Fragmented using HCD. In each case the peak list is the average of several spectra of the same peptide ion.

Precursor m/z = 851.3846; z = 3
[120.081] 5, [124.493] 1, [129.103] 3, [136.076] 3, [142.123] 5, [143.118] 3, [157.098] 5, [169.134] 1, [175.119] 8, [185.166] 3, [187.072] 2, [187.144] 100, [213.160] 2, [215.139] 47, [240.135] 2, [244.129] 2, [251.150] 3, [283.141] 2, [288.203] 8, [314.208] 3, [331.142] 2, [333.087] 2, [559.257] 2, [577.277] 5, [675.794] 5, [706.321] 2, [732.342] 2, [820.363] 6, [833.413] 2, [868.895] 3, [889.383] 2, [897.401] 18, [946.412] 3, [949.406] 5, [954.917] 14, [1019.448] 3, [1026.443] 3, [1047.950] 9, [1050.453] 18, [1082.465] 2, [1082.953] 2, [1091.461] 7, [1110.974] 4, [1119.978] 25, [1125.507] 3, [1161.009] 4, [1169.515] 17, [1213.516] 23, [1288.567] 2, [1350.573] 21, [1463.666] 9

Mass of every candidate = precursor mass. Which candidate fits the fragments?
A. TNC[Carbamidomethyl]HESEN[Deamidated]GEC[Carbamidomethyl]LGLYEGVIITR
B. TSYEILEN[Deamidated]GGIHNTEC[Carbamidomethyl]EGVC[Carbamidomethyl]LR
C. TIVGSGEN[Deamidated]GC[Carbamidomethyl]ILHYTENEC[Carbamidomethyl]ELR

C fits best.

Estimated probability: 99%
Assigned peaks: {"129.103": "int(VG-CO)", "136.076": "Y immonium", "157.098": "int(VG)", "175.119": "y1", "185.166": "int(IV-CO)", "187.072": "int(GE)", "187.144": "a2", "213.160": "int(IV)", "215.139": "b2", "244.129": "int(VGS)", "251.150": "int(LH)", "288.203": "y2", "314.208": "b3", "331.142": "int(GC[Carbamidomethyl]I)", "333.087": "int(N[Deamidated]GC[Carbamidomethyl])", "577.277": "y4", "675.794": "y10(2+)", "706.321": "y5", "732.342": "y11(2+)", "820.363": "y6", "868.895": "y13(2+)", "897.401": "y14(2+)", "946.412": "y15-NH3(2+)", "949.406": "y7", "954.917": "y15(2+)", "1019.448": "y16(2+)", "1047.950": "y17(2+)", "1050.453": "y8", "1082.465": "y18-H2O(2+)", "1082.953": "y18-NH3(2+)", "1091.461": "y18(2+)", "1110.974": "y19-H2O(2+)", "1119.978": "y19(2+)", "1161.009": "y20-NH3(2+)", "1169.515": "y20(2+)", "1213.516": "y9", "1350.573": "y10", "1463.666": "y11"}